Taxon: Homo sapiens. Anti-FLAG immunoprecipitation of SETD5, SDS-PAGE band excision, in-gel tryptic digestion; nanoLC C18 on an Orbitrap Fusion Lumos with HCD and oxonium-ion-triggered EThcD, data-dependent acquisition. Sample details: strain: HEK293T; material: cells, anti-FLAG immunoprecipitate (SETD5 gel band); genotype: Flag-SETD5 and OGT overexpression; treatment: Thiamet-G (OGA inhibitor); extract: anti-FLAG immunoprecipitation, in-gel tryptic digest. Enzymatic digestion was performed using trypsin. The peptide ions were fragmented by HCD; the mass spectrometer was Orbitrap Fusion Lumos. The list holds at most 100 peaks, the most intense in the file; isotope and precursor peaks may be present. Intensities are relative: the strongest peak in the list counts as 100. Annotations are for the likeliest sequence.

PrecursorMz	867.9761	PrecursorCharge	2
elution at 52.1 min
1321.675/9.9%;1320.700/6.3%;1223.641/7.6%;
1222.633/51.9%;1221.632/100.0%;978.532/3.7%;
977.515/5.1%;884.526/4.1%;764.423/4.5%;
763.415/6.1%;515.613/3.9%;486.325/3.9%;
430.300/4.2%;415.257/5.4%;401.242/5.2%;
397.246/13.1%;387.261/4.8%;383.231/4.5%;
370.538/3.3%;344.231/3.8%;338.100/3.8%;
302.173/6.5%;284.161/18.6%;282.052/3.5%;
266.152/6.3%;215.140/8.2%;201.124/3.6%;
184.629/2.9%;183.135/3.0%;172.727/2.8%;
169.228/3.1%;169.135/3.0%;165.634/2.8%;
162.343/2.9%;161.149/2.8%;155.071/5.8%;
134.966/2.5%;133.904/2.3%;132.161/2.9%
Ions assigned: 763.415: y6, 977.515: y8 +VD, 1221.632: y10 +PF, 1320.700: y11 +V, 215.140: b2 +LT, 302.173: b3 +S, 415.257: b4 +L, 284.161: b3-H2O, 397.246: b4-H2O, 387.261: a4, 201.124: SL internal, 401.242: TSLV internal, 764.423: y6 isotope, 1222.633: y10 isotope, 1223.641: y10 2nd isotope
Peptide: LTSLVPFVDAFQLER (0.90)
Modifications: none
Chemical formula: C81H127N19O23
Mass error: +1.4 ppm
Share of listed intensity explained: 73%
Bond coverage: 6 of 14
Protein's organism: Homo sapiens
Measured neutral mass: 1733.938 Da